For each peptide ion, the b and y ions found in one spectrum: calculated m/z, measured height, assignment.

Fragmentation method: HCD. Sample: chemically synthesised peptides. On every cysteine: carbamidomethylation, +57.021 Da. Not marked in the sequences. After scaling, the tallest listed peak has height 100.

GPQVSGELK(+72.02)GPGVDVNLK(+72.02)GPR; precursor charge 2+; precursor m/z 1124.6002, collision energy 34
BEGIN PEAKS
(155.08 4) <b2>;
(175.12 14) <y1>;
(272.17 8) <y2>;
(283.14 20) <b3>;
(329.19 8) <y3>;
(382.21 10) <b4>;
(469.24 7) <b5>;
(655.30 6) <b7>;
(756.44 6) <y6>;
(768.39 7) <b8>;
(855.50 28) <y7>;
(968.50 6) <b9>;
(970.53 13) <y8>;
(1126.62 4) <y10>;
(1223.67 50) <y11>;
(1280.70 100) <y12>;
(1480.81 36) <y13>;
(1593.90 17) <y14>;
(1779.96 8) <y16>;
(1866.99 15) <y17>
END PEAKS

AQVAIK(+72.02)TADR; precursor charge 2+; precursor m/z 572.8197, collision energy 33
BEGIN PEAKS
(175.12 22) <y1>;
(200.10 93) <b2>;
(290.15 3) <y2>;
(299.17 29) <b3>;
(331.68 1) <y5^2+>;
(361.18 4) <y3>;
(370.21 9) <b4>;
(388.22 6) <y6^2+>;
(423.74 2) <y7^2+>;
(462.23 23) <y4>;
(483.29 1) <b5>;
(662.35 47) <y5>;
(775.43 48) <y6>;
(846.47 100) <y7>;
(945.54 89) <y8>;
(970.52 5) <b9>
END PEAKS

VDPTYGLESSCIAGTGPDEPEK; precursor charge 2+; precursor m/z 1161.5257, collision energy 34
BEGIN PEAKS
(147.11 12) <y1>;
(215.10 6) <b2>;
(276.16 8) <y2>;
(312.16 5) <b3>;
(373.21 100) <y3>;
(413.20 9) <b4>;
(502.25 25) <y4>;
(576.27 9) <b5>;
(617.28 3) <y5>;
(633.29 13) <b6>;
(714.33 35) <y6>;
(746.37 16) <b7>;
(771.35 75) <y7>;
(872.40 24) <y8>;
(875.41 8) <b8>;
(929.42 73) <y9>;
(1000.46 61) <y10>;
(1054.48 6) <y20^2+>;
(1113.54 20) <y11>;
(1273.57 20) <y12>;
(1360.60 28) <y13>;
(1447.64 39) <y14>;
(1576.68 26) <y15>;
(1689.76 6) <y16>;
(1746.79 22) <y17>;
(1909.85 5) <y18>
END PEAKS

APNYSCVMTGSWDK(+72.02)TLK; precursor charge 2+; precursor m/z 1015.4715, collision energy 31
BEGIN PEAKS
(147.11 20) <y1>;
(169.10 31) <b2>;
(260.20 19) <y2>;
(283.14 35) <b3>;
(361.24 22) <y3>;
(446.20 48) <b4>;
(533.24 36) <b5>;
(561.36 30) <y4>;
(669.34 1) <y11^2+>;
(676.39 21) <y5>;
(693.27 4) <b6>;
(792.33 1) <b7>;
(862.47 12) <y6>;
(949.50 14) <y7>;
(979.95 1) <y16^2+>;
(1006.52 60) <y8>;
(1081.44 9) <b10>;
(1107.57 83) <y9>;
(1238.61 100) <y10>;
(1337.68 30) <y11>
END PEAKS

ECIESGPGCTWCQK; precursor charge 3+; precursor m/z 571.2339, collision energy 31
BEGIN PEAKS
(138.09 4) <y2^2+>;
(147.11 100) <y1>;
(290.08 59) <b2>;
(361.67 5) <y5^2+>;
(403.16 29) <b3>;
(435.20 59) <y3>;
(441.68 8) <y6^2+>;
(470.19 1) <y7^2+>;
(518.72 50) <y8^2+>;
(532.21 9) <b4>;
(547.23 13) <y9^2+>;
(590.75 2) <y10^2+>;
(621.28 49) <y4>;
(655.27 4) <y11^2+>;
(676.26 33) <b6>;
(722.33 56) <y5>;
(882.36 32) <y6>;
(939.38 21) <y7>;
(1036.43 5) <y8>;
(1091.41 2) <b10>;
(1093.46 1) <y9>
END PEAKS